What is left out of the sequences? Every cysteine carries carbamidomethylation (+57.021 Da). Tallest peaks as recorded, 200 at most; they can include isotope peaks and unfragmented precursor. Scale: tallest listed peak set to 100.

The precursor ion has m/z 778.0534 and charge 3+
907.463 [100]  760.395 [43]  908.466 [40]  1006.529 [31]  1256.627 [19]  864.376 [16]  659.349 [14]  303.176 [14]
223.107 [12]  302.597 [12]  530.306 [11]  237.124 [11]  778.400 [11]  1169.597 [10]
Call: LANDTEYGLVSYVFTENLQR
Reliability: 0.90
Formula: C104H158N26O35 | Precursor error: +0.0 ppm | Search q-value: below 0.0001 | From protein: NAD-dependent succinate-semialdehyde dehydrogenase (NMQ05_14295, A0ACD4B3R4) | Protein positions: 411-430 | Measured neutral mass: 2331.138 Da
Peak identities: 303.176 (y2+) | 530.306 (y4+) | 659.349 (y5+) | 760.395 (y6+) | 907.463 (y7+) | 1006.529 (y8+) | 1169.597 (y9+) | 1256.627 (y10+) | 864.376 (b8+) | 908.466 (y7+ isotope)

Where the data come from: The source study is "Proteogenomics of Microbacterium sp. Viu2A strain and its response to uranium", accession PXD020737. Species of origin: Microbacterium sp. Conditions of this sample: strain: Viu2A. Digested with trypsin. MS used: Q Exactive HF.